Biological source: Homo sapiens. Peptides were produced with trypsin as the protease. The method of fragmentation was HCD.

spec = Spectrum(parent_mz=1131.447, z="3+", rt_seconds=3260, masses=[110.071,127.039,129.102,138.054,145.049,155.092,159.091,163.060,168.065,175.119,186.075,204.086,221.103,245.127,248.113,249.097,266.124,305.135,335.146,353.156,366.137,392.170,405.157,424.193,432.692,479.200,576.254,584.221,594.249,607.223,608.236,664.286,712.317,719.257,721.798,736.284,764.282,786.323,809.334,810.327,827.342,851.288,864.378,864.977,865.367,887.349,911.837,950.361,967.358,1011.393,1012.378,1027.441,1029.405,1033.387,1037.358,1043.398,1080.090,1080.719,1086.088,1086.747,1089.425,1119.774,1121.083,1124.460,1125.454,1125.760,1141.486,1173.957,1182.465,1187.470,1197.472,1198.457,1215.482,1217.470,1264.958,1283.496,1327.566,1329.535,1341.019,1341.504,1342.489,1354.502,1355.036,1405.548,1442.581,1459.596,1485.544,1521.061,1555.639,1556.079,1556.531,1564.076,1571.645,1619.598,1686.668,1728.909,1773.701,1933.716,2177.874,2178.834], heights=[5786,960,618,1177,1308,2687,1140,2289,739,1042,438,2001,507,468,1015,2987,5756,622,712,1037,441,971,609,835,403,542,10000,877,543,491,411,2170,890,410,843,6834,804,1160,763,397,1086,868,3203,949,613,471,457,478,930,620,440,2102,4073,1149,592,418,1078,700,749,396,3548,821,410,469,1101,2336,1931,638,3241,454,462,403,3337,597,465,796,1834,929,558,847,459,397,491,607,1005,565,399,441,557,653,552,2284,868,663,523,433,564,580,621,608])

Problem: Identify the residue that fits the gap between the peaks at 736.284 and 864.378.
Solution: The observed gap, 128.094, agrees with the residue mass of lysine (K), 128.095.

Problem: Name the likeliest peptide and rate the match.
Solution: HQSAC[Carbamidomethyl]KDSDWPFC[Carbamidomethyl]SDEDWNYKC[Carbamidomethyl]PSGC[Carbamidomethyl]R, near certain

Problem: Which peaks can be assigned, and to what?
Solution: y1 +R (175.12), y2 +C[Carbamidomethyl] (335.15), y3 +G (392.17), y4 +S (479.20), y5 +P (576.25), y6 +C[Carbamidomethyl] (736.28), y7 +K (864.38), y7^2 (432.69), y8 +Y (1027.44), y9 +N (1141.49), y10 +W (1327.57), y10^2 (664.29), y11 +D (1442.58), y11^2 (721.80), y12 +E (1571.65), y12^2 (786.32), y13 +D (1686.67), y14 +S (1773.70), y14^2 (887.35), y15 +C[Carbamidomethyl] (1933.72), y15^2 (967.36), y17 +PF (2177.87), y17^2 (1089.43), y18^2 +W (1182.47), y20^2 +SD (1283.50), y21^2 +D (1341.02), b2 +HQ (266.12), b3 +S (353.16), b4 +A (424.19), b5 +C[Carbamidomethyl] (584.22), b6 +K (712.32), b7 +D (827.34), b9 +SD (1029.41), b10 +W (1215.48), b10^2 (608.24), b12 +PF (1459.60), b13^2 +C[Carbamidomethyl] (810.33), b17^2 (1033.39), b20^2 +WNY (1264.96), y6-NH3 (719.26), y9-NH3 (1124.46), y18-NH3^2 (1173.96), y26-NH3^2 (1619.60), b2-H2O (248.11), b2-NH3 (249.10), b4-NH3^2 (204.09), b7-H2O (809.33), b9-H2O (1011.39), b9-NH3 (1012.38), b10-H2O (1197.47), b10-NH3 (1198.46), b25-NH3^2 (1521.06), parent-H2O^3 (1125.45), parent-NH3^3 (1125.76), int(PF) (245.13), int(PFC[Carbamidomethyl]) (405.16), imm(H) (110.07), imm(W) (159.09)